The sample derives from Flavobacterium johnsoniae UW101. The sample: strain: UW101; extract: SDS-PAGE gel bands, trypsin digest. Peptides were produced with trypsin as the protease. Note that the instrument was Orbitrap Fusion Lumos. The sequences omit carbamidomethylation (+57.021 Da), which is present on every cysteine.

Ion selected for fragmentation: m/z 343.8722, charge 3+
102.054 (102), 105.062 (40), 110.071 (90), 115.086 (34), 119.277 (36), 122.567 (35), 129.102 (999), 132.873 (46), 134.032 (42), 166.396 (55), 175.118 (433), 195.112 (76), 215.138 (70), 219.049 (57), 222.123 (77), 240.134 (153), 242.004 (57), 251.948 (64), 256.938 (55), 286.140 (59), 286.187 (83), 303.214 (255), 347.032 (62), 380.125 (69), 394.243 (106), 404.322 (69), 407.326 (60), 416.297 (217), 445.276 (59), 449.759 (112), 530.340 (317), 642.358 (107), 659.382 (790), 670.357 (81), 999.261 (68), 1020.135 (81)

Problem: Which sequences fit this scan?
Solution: IEKENLKR
How sure: near certain, 99%
Alternatives: nothing close

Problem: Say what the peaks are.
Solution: 175.118 -> y1, 303.214 -> y2, 416.297 -> y3, 530.340 -> y4, 659.382 -> y5, 394.243 -> y6^2, 286.187 -> y2-17, 642.358 -> y5-17, 449.759 -> y7-18^2, 215.138 -> a2, 102.054 -> imm. E

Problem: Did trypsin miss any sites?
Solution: 2 (after K3 and K7).

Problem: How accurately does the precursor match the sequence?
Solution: Using the theoretical m/z of 343.8732, one obtains an error of -3.0 ppm.

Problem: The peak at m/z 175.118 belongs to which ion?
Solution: m/z 175.118 is labelled y1, which refers to the last residue (R), charge 1+.